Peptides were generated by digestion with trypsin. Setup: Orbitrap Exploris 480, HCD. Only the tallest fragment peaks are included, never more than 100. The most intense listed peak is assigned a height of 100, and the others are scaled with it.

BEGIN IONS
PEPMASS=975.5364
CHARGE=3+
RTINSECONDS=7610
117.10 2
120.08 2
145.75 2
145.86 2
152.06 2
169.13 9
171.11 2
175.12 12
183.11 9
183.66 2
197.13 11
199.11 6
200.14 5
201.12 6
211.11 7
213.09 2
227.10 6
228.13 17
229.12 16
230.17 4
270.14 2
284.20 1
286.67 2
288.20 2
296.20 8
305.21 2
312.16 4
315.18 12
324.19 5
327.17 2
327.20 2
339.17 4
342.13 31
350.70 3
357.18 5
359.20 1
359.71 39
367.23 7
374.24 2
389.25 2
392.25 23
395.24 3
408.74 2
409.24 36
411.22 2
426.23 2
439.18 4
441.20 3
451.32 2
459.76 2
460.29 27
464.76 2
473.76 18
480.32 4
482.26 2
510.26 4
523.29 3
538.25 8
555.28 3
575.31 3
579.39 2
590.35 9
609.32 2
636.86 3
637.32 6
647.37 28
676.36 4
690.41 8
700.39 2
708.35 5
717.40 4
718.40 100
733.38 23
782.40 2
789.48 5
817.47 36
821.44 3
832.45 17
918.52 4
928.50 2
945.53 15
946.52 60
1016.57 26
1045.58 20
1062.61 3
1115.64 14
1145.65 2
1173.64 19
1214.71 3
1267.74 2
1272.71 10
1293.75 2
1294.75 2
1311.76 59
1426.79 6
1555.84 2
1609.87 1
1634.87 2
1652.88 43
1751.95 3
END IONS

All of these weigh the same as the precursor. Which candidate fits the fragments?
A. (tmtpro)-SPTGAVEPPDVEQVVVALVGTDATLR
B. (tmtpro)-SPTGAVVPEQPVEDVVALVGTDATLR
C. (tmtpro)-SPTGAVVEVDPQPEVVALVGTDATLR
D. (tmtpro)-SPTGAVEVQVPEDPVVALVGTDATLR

(tmtpro)-SPTGAVEVQVPEDPVVALVGTDATLR, option D.

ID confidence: 99%
Peak identities: 718.40: b5, 946.52: b7, 1311.76: y13, 1652.88: y16, 817.47: b6, 342.13: internal PED, 647.37: b4, 460.29: y4, 1016.57: y10, 392.25: b1, 733.38: y7, 1045.58: b8, 1173.64: b9, 832.45: y8, 228.13: internal VQ, 229.12: internal VE, 945.53: y9, 1115.64: y11, 175.12: y1, 197.13: internal VP, 1272.71: b10, 590.35: b3, 169.13: internal VP-28, 538.25: internal PEDPV, 296.20: internal PVV, 690.41: a5, 211.11: internal VE-18, 367.23: internal PVVA, 227.10: internal PE, 201.12: internal VE-28, 199.11: internal PT, 1426.79: y14, 637.32: internal PEDPVV, 357.18: internal EVQ, 200.14: internal VQ-28, 789.48: a6, 439.18: internal PEDP, 339.17: internal EVQ-18, 480.32: internal PVVAL, 918.52: a7, 312.16: internal DPV, 676.36: y6, 441.20: internal VPED, 575.31: y5, 1214.71: y12, 555.28: internal PTGAVE, 1751.95: y17, 1145.65: a9, 464.76: y9-17^2, 305.21: intact tag, 288.20: y2, 171.11: internal AV, 1294.75: y13-17, 327.17: internal PTGA, 1293.75: y13-18, 1555.84: y15, 411.22: internal DPVV, 426.23: internal PTGAV, 389.25: y3, 928.50: b7-18, 1634.87: y16-18, 700.39: b5-18, 213.09: internal DP, 327.20: internal VQV, 579.39: internal PVVALV, 284.20: internal VAL